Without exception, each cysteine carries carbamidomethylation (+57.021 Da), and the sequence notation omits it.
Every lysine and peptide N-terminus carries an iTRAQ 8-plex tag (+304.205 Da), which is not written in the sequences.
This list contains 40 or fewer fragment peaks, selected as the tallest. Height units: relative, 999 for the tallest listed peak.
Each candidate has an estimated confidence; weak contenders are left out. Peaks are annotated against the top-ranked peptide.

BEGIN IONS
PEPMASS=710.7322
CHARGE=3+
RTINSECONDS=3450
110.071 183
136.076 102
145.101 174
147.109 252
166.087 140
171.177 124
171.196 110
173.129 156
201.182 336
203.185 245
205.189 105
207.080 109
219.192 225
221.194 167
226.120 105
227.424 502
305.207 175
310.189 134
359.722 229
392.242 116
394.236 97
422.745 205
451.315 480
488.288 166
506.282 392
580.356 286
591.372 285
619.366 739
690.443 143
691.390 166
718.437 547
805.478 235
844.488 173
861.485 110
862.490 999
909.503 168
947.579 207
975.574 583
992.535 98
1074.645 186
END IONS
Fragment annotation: 862.49 (b(6)) | 619.37 (b(3)) | 975.57 (b(7)) | 718.44 (b(4)) | 451.32 (y(1)) | 506.28 (b(2)) | 580.36 (y(2)) | 591.37 (a(3)) | 805.48 (b(5)) | 947.58 (a(7)) | 1074.65 (b(8)) | 844.49 (b(6)-H2O) | 909.50 (y(5)) | 691.39 (y(3)-H2O) | 690.44 (a(4)) | 392.24 (b(1))
Match: SNLVSGLVM[Oxidation]SIEEK
P(correct): 0.99
Mods: oxidation on M9
Molecular formula: C78[13C]14H160N22[15N]2O30S
Precursor error: -5.4 ppm
Share of listed intensity explained: 57%
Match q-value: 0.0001
Observed mass: 2129.175 Da
Residues the ladder does not order: S10-E12

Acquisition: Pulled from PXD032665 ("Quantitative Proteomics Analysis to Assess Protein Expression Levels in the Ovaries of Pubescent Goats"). Derived from Capra hircus. Sample conditions: strain: Anhui white goat; material: ovary; itraq mix: prepubertal and pubertal ovaries. The enzyme used for digestion was trypsin. Acquisition was done on Q Exactive HF.